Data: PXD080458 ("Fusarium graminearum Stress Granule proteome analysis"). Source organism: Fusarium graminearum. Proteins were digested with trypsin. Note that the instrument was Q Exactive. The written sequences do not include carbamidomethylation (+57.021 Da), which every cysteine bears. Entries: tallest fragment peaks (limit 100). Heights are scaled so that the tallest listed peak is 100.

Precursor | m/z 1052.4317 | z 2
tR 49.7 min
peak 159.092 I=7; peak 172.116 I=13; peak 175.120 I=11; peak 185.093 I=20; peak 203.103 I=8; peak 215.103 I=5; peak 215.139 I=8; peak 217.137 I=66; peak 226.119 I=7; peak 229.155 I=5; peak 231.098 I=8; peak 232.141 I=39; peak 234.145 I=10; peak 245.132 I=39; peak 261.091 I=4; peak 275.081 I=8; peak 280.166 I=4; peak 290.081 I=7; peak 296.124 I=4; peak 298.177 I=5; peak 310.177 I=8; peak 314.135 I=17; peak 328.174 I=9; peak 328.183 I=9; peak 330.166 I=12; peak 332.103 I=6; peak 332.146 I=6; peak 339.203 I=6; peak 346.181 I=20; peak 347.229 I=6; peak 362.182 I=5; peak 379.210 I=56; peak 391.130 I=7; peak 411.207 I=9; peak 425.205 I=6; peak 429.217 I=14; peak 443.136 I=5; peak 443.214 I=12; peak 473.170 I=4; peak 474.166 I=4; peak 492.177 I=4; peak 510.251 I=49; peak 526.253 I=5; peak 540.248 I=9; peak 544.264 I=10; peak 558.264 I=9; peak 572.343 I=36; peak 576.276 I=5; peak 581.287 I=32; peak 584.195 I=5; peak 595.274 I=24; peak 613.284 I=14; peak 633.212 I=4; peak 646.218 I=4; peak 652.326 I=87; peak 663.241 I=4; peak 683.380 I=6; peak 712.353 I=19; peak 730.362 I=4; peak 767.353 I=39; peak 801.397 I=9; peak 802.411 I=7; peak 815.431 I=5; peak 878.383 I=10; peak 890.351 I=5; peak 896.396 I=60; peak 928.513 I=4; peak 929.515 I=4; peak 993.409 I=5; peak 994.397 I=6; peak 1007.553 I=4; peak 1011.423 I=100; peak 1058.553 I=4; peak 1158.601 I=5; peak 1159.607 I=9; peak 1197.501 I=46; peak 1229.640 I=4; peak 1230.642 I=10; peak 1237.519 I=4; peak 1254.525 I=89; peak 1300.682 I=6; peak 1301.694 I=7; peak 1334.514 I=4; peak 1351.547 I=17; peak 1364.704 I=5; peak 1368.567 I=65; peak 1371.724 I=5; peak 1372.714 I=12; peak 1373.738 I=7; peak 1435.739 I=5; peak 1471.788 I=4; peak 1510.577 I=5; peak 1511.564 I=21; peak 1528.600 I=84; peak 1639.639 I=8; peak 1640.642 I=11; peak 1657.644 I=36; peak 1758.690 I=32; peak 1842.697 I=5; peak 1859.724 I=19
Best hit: MLTTECNGWDEDAAMFGR
Confidence: 99%
Molecular formula: C87H130N24O31S3
Share of listed intensity explained: 75%
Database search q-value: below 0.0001
Protein: biotin synthase (FUG_LOCUS431632, A0A4E9EF55)
Position in protein: 397-414
Species: Gibberella zeae
Observed mass: 2102.849 Da
Stretches of unproven order: M1-L2
Peak labels: 159.092 -> immonium W; 175.120 -> y1; 185.093 -> int TT-H2O; 203.103 -> int TT; 215.139 -> int LT; 217.137 -> a2; 231.098 -> int TE; 232.141 -> y2; 245.132 -> b2; 275.081 -> int CN; 290.081 -> int EC; 314.135 -> int TTE-H2O; 328.174 -> b3-H2O; 332.103 -> int CNG; 332.146 -> int TTE; 346.181 -> b3; 362.182 -> y3-NH3; 379.210 -> y3; 391.130 -> int TEC; 429.217 -> b4-H2O; 492.177 -> int TTEC; 510.251 -> y4; 558.264 -> b5-H2O; 576.276 -> b5; 581.287 -> y5; 652.326 -> y6; 767.353 -> y7; 878.383 -> y8-H2O; 896.396 -> y8; 993.409 -> y9-H2O; 994.397 -> y9-NH3; 1011.423 -> y9; 1197.501 -> y10; 1254.525 -> y11; 1351.547 -> y12-NH3; 1368.567 -> y12; 1510.577 -> y13-H2O; 1511.564 -> y13-NH3; 1528.600 -> y13; 1639.639 -> y14-H2O; 1640.642 -> y14-H2O 13C; 1657.644 -> y14; 1758.690 -> y15; 1842.697 -> y16-NH3; 1859.724 -> y16